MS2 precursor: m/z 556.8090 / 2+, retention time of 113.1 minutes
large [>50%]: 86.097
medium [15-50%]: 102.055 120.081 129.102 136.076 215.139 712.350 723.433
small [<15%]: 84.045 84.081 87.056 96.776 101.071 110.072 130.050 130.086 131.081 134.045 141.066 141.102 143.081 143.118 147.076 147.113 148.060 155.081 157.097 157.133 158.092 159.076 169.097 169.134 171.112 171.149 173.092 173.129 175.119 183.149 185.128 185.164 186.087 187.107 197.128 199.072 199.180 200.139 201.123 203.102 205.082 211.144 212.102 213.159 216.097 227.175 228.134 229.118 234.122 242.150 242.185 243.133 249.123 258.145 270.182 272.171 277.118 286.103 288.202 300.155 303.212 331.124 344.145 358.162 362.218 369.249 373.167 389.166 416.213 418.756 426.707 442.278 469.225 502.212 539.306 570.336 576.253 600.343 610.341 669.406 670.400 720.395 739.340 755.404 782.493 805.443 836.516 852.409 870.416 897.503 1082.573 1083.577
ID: [Carbamidomethyl]-TGDIVQGLPR (65%); TGD[Carbamidomethyl]IVQGLPR (5%)
These differ only in where the modification sits.
Precursor neutral mass: 1111.603 Da
Assigned peaks for the leading candidate: 84.045 (immonium Q-NH3), 86.097 (immonium L/I), 101.071 (immonium Q), 131.081 (a1), 158.092 (y1-NH3), 159.076 (b1), 175.119 (y1), 216.097 (b2), 272.171 (y2), 331.124 (b3), 442.278 (y4), 570.336 (y5), 669.406 (y6), 782.493 (y7)

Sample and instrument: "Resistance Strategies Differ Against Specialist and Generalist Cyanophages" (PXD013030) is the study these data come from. The sample: organism: Synechococcus; treatment: cyanophage infection. Cleaved with trypsin. Which instrument and fragmentation? Q Exactive and HCD.